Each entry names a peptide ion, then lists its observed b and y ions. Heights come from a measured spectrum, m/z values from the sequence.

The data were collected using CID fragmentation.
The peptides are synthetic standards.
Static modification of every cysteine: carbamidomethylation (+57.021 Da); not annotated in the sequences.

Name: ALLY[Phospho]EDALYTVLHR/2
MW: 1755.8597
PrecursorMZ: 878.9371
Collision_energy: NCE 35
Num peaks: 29
298.213 3 b3
312.178 8 y2
425.262 35 y3
486.785 2 y8^2+
524.330 20 y4
541.242 8 b4
544.298 2 y9^2+
608.820 5 y10^2+
625.378 73 y5
670.285 7 b5
730.334 22 y11^2+
785.312 24 b6
786.877 43 y12^2+
788.441 100 y6
791.881 4 b13^2+
843.419 5 y13^2+
856.349 41 b7
901.525 43 y7
969.433 29 b8
972.562 38 y8
1087.589 31 y9
1132.496 26 b9
1216.632 27 y10
1233.544 6 b10
1332.612 6 b11
1445.696 5 b12
1459.662 11 y11
1572.746 4 y12
1582.755 15 b13

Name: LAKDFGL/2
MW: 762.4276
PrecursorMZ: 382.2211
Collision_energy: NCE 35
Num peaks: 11
132.102 6 y1
185.128 30 b2
189.123 5 y2
316.674 2 b6^2+
336.192 3 y3
428.250 2 b4
451.219 1 y4
575.319 6 b5
579.314 100 y5
632.340 18 b6
650.351 41 y6

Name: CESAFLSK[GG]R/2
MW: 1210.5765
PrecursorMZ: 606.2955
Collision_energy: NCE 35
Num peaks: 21
175.119 5 y1
290.081 25 b2
309.190 2 y4^2+
377.113 20 b3
382.724 2 y5^2+
417.257 27 y2
418.243 7 y6^2+
448.150 11 b4
461.759 4 y7^2+
504.289 100 y3
519.240 11 b8^2+
526.280 3 y8^2+
595.218 26 b5
617.373 76 y4
708.302 15 b6
764.441 79 y5
795.334 6 b7
835.478 26 y6
922.510 71 y7
1037.472 9 b8
1051.553 3 y8

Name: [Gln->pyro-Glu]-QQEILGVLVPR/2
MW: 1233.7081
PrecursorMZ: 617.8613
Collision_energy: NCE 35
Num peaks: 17
175.119 2 y1
240.098 1 b2
272.172 80 y2
369.140 6 b3
371.240 94 y3
482.225 24 b4
484.324 65 y4
498.316 1 y9^2+
583.393 9 y5
595.309 43 b5
640.414 53 y6
652.330 17 b6
751.398 70 b7
753.498 25 y7
864.483 93 b8
866.582 3 y8
963.551 100 b9

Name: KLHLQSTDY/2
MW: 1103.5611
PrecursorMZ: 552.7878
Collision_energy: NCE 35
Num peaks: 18
182.081 4 y1
242.186 4 b2
297.108 14 y2
354.214 1 b6^2+
379.245 12 b3
398.156 2 y3
404.737 4 b7^2+
432.198 2 y7^2+
462.251 100 b8^2+
485.188 9 y4
492.329 16 b4
613.246 9 y5
620.388 21 b5
707.420 5 b6
726.330 10 y6
808.468 13 b7
863.389 7 y7
923.495 14 b8

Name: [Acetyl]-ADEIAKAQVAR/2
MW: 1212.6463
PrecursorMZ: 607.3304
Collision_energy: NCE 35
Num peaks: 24
175.119 2 y1
229.082 10 b2
246.156 6 y2
336.711 4 y6^2+
345.224 6 y3
358.124 56 b3
372.230 7 y7^2+
428.772 15 y8^2+
471.209 43 b4
473.283 25 y4
484.756 17 b9^2+
493.293 34 y9^2+
542.246 14 b5
544.320 84 y5
550.807 21 y10^2+
670.341 1 b6
672.415 56 y6
741.378 7 b7
743.452 100 y7
856.536 18 y8
869.436 3 b8
968.505 2 b9
985.579 2 y9
1039.542 2 b10

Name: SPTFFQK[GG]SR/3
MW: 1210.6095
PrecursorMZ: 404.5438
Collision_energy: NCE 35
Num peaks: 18
175.119 12 y1
185.092 85 b2
252.648 17 y3^2+
262.151 90 y2
286.140 7 b3
316.677 14 y4^2+
390.212 62 y5^2+
433.208 21 b4
463.746 39 y6^2+
475.740 13 b7^2+
504.289 100 y3
514.270 98 y7^2+
519.256 4 b8^2+
562.796 35 y8^2+
580.277 24 b5
632.347 18 y4
708.335 7 b6
779.416 14 y5

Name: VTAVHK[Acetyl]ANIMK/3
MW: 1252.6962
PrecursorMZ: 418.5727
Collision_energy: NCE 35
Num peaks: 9
201.123 11 b2
254.648 1 b5^2+
373.715 2 y6^2+
442.245 4 y7^2+
491.779 4 y8^2+
505.280 1 y4
527.297 100 y9^2+
576.317 1 y5
577.821 61 y10^2+

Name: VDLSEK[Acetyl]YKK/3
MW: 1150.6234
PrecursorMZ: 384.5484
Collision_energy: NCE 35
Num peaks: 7
215.103 14 b2
304.692 2 y4^2+
328.187 1 b3
369.213 3 y5^2+
412.729 14 y6^2+
469.271 100 y7^2+
526.785 90 y8^2+

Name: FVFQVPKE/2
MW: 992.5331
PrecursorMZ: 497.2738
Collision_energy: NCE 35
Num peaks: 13
247.144 34 b2
276.155 8 y2
373.208 46 y3
374.205 28 y6^2+
394.213 8 b3
423.747 2 b7^2+
472.277 17 y4
522.271 6 b4
600.335 13 y5
621.340 26 b5
718.392 4 b6
747.404 100 y6
846.472 5 y7

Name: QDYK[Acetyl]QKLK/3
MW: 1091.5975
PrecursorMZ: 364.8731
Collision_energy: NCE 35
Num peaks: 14
147.113 10 y1
194.650 5 y3^2+
244.093 5 b2
258.679 36 y4^2+
260.197 9 y2
343.732 89 y5^2+
353.164 64 b5^2+
388.292 4 y3
407.156 6 b3
425.263 100 y6^2+
473.753 23 b7^2+
482.777 37 y7^2+
516.350 4 y4
577.262 2 b4

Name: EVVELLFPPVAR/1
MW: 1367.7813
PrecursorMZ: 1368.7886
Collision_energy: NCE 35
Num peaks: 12
539.330 22 y5
570.313 5 b5
683.397 4 b6
686.398 15 y6
799.482 6 y7
830.466 3 b7
912.567 100 y8
1024.571 6 b9
1041.609 4 y9
1140.678 4 y10
1194.677 2 b11
1239.746 35 y11

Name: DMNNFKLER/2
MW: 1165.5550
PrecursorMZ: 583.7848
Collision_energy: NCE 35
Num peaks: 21
175.119 12 y1
247.075 14 b2
304.162 23 y2
346.708 1 y5^2+
361.118 13 b3
375.666 1 b6^2+
403.730 7 y6^2+
417.246 46 y3
432.208 2 b7^2+
460.751 59 y7^2+
475.161 2 b4
496.729 3 b8^2+
526.271 100 y8^2+
545.341 10 y4
622.229 2 b5
692.409 2 y5
750.324 14 b6
806.452 37 y6
863.408 14 b7
920.495 31 y7
992.451 15 b8

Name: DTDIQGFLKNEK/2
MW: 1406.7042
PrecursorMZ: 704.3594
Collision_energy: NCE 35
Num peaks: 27
217.082 3 b2
276.155 7 y2
332.109 24 b3
389.727 6 y6^2+
390.198 17 y3
418.237 9 y7^2+
445.193 17 b4
482.267 10 y8^2+
509.764 6 b9^2+
518.293 20 y4
538.809 36 y9^2+
566.785 1 b10^2+
573.251 24 b5
596.322 31 y10^2+
630.273 20 b6
631.377 29 y5
646.846 100 y11^2+
777.341 10 b7
778.446 16 y6
835.467 70 y7
890.425 16 b8
963.526 34 y8
1018.520 4 b9
1076.610 7 y9
1132.563 14 b10
1191.637 6 y10
1261.606 27 b11